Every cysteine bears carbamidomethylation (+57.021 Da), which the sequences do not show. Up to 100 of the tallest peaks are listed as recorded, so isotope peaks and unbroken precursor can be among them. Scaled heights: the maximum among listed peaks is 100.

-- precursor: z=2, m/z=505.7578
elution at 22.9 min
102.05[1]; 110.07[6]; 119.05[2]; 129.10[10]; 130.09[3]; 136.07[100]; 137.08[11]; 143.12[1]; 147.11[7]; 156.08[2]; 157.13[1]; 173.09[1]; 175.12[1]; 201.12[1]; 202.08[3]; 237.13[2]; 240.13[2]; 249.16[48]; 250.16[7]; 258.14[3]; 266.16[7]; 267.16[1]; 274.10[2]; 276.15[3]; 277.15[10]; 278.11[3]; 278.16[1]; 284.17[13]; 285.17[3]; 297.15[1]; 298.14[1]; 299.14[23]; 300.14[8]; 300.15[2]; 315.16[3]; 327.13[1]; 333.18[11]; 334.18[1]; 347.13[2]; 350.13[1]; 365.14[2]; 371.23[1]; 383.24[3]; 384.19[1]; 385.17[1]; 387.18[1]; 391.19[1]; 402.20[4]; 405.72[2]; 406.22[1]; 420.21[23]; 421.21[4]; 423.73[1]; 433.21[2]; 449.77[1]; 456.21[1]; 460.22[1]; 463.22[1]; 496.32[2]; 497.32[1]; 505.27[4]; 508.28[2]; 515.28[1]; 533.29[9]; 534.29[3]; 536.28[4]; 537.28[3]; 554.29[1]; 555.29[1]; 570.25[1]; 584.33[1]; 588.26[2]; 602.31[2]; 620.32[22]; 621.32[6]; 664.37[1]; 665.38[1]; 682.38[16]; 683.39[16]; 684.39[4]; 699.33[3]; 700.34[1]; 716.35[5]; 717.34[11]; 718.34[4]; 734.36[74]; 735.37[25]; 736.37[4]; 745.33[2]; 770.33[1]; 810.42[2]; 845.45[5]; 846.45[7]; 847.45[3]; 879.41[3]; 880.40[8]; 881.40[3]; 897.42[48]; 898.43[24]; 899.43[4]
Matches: {"IYNSLSGEK": "almost certain, 99%"}
Molecular formula: C44H71N11O16 | Calculated monoisotopic mass: 1009.5080 Da | Precursor mass error: -6.9 ppm | Matched intensity: 74% | Protein match: Cysteine--tRNA ligase (cysS, A5FHM5) | Neutral mass: 1009.501 Da | Residues the ladder does not order: none
Assignments: 102.05 imm E; 129.10 y1-18; 130.09 y1-17; 136.07 imm Y; 137.08 imm Y iso1; 147.11 y1; 201.12 internal SL; 202.08 internal NS; 249.16 a2; 250.16 a2 iso1; 258.14 y2-18; 274.10 internal SGE; 276.15 y2; 277.15 b2; 278.11 internal YN; 278.16 b2 iso1; 315.16 y3-18; 333.18 y3; 334.18 y3 iso1; 347.13 internal YNS-18; 365.14 internal YNS; 387.18 internal LSGE; 391.19 b3; 402.20 y4-18; 420.21 y4; 421.21 y4 iso1; 460.22 b4-18; 515.28 y5-18; 533.29 y5; 534.29 y5 iso1; 602.31 y6-18; 620.32 y6; 621.32 y6 iso1; 716.35 y7-18; 717.34 y7-17; 718.34 y7-17 iso1; 734.36 y7; 735.37 y7 iso1; 736.37 y7 iso2; 879.41 y8-18; 880.40 y8-17; 881.40 y8-17 iso1; 897.42 y8; 898.43 y8 iso1; 899.43 y8 iso2
Likely also present: YYGELVHK, charge 2, m/z 504.76; its peaks: 284.17 y2; 327.13 b2; 383.24 y3; 496.32 y4; 682.38 y6; 845.45 y7

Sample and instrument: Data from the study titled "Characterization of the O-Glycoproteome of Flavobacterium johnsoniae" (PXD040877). Sample origin: Flavobacterium johnsoniae UW101. The sample: strain: UW101; material: soluble fraction; extract: SDS-PAGE gel bands, trypsin digest. The protease used was trypsin. Mass spectrometer: Orbitrap Fusion Lumos.